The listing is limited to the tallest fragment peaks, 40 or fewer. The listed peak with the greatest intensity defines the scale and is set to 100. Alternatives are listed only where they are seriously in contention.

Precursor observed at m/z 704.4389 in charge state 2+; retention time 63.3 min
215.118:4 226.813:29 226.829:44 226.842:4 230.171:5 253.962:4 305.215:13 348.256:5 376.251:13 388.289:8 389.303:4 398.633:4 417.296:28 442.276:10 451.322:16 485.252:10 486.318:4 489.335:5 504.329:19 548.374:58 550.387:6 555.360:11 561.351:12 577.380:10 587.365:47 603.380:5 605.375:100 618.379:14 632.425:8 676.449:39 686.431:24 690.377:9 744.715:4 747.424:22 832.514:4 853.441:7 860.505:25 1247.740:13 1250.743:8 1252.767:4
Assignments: y1 +K[TMTpro] = 451.322, y2 +P = 548.374, b1 +[TMTpro]-A = 376.251, b2 +L = 489.335, b3 +Q[Deamidated] = 618.379, b4 +E = 747.424, b5 +I = 860.505, a1 = 348.256, a5 = 832.514, whole tag = 305.215
Ranked matches: {"[TMTpro]-ALQ[Deamidated]EIPK[TMTpro]": "confident"}
Modifications: a TMTpro tag on the N-terminus, deamidation on Q3 and a TMTpro tag on K7
Explained intensity: 26%
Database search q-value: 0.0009
From protein: succinate dehydrogenase (sdhA, Q6MRQ0)
Species: Bdellovibrio bacteriovorus

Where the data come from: For digestion, trypsin was used. The instrument used was Orbitrap Fusion Lumos.